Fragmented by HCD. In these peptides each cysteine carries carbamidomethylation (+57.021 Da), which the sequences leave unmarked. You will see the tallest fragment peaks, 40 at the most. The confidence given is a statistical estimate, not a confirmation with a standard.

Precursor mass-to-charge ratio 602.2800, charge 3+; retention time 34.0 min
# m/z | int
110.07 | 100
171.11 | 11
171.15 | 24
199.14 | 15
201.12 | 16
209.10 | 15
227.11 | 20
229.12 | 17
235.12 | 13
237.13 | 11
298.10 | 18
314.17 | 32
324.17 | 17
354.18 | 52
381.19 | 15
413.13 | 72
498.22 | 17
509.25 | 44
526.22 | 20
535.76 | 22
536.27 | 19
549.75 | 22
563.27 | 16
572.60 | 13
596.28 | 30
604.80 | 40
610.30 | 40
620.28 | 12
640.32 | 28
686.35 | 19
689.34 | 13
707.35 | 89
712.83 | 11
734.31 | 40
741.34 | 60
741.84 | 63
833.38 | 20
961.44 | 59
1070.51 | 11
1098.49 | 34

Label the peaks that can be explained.
y2 at 227.11; y3 at 324.17; y4 at 381.19; y6 at 509.25; y7 at 610.30; y8 at 707.35; y8(2+) at 354.18; y11(2+) at 536.27; y12(2+) at 604.80; y13(2+) at 640.32; b3 at 298.10; b4 at 413.13; b5 at 526.22; b7 at 734.31; b8 at 833.38; b9 at 961.44; b10 at 1098.49; b10(2+) at 549.75; b14(2+) at 712.83; b15(2+) at 741.34; y2-18 at 209.10; y8-18 at 689.34; a5 at 498.22; a10 at 1070.51; prec-18(3+) at 596.28; internal-DL-28 at 201.12; internal-DL at 229.12; internal-HP at 235.12; internal-HV at 237.13; H immonium at 110.07; b15(2+) M+1 at 741.84

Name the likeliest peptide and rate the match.
(-17.03)-QGEDLAHVQHPTGAGPHA
Confidence in the match: 0.90

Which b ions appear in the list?
b3, b4, b5, b7, b8, b9, b10, b14 and b15.